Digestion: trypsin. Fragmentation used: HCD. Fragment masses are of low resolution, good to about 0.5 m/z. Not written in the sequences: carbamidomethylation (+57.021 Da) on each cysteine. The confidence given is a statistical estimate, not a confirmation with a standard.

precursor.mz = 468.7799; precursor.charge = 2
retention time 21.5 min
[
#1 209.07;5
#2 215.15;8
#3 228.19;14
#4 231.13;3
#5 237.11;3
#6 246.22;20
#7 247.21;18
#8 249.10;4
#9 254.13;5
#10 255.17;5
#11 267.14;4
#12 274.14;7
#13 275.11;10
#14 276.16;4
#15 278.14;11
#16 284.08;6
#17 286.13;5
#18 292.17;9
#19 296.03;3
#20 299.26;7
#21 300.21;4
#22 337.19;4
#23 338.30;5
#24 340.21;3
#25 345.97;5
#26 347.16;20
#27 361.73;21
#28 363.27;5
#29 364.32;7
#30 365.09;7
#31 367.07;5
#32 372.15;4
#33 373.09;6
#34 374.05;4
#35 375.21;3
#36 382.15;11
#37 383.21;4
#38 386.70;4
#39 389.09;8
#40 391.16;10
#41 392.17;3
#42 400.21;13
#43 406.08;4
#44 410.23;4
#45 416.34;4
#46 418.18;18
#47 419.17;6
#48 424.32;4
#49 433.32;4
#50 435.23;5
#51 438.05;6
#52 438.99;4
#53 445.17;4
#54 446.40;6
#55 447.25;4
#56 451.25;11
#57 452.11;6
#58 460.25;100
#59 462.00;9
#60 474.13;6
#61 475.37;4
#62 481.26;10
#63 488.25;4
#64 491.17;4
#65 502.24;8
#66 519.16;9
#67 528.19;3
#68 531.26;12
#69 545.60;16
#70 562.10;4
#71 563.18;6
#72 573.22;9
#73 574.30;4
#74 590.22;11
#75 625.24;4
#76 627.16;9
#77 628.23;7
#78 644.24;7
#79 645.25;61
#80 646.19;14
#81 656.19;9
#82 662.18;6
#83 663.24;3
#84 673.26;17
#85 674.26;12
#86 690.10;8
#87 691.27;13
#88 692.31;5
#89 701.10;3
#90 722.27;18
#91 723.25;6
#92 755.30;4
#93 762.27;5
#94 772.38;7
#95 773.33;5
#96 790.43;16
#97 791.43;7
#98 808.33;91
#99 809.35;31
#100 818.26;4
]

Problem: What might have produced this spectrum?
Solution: KYNLATVK
Confidence in the match: almost certain

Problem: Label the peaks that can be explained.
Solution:
| m/z | ion |
|---|---|
| 808.33 | y7 |
| 645.25 | y6 |
| 809.35 | y7 13C |
| 347.16 | y3 |
| 246.22 | y2 |
| 418.18 | y4 |
| 673.26 | b6-H2O |
| 790.43 | b7 |
| 646.19 | y6 13C |
| 691.27 | b6 |
| 400.21 | y4-H2O |
| 531.26 | y5 |
| 590.22 | b5 |
| 275.11 | b2-NH3 |
| 519.16 | b4 |
| 292.17 | b2 |
| 573.22 | b5-NH3 |
| 502.24 | b4-NH3 |
| 389.09 | b3-NH3 |
| 274.14 | b2-H2O |
| 772.38 | b7-H2O |
| 419.17 | y4 13C |
| 692.31 | b6 13C |
| 574.30 | b5-NH3 13C |
| 406.08 | b3 |

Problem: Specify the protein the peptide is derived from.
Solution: UPF0699 transmembrane protein YdbS (ydbS, P96615), residues 116 to 123.

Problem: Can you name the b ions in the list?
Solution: b2, b3, b4, b5, b6 and b7.

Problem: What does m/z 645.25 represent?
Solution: That's y6 at m/z 645.25, in other words the last 6 residues (NLATVK), charge 1+.